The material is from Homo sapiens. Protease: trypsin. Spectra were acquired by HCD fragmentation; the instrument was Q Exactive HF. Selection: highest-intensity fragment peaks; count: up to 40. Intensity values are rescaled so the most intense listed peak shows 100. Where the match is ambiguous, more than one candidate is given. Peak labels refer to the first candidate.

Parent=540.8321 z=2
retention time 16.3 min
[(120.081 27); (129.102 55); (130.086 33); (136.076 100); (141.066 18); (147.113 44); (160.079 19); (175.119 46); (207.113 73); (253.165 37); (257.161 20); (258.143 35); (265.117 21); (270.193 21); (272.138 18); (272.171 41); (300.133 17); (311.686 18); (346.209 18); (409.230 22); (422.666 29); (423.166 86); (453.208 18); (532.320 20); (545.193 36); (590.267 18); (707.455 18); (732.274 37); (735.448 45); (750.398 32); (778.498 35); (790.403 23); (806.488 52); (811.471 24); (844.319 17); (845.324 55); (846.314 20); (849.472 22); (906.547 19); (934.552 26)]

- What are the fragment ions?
  147.113 = y1, 346.209 = y3, 811.471 = y8, 270.193 = b2, 311.686 = b6 2+, 735.448 = b7, 806.488 = b8, 934.552 = b9, 129.102 = y1-H2O, 130.086 = y1-NH3, 257.161 = y2-H2O, 258.143 = y2-NH3, 253.165 = b2-NH3, 707.455 = a7, 778.498 = a8, 906.547 = a9, 532.320 = precursor-NH3 2+

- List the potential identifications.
  LRPTGPLAQK, probability 99%

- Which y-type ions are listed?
  y1, y3 and y8.

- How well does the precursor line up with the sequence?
  Theory gives m/z 540.8298; the error is then +4.2 ppm.

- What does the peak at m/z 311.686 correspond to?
  The m/z 311.686 peak is b6 2+, meaning the first 6 residues (LRPTGP), charge 2+.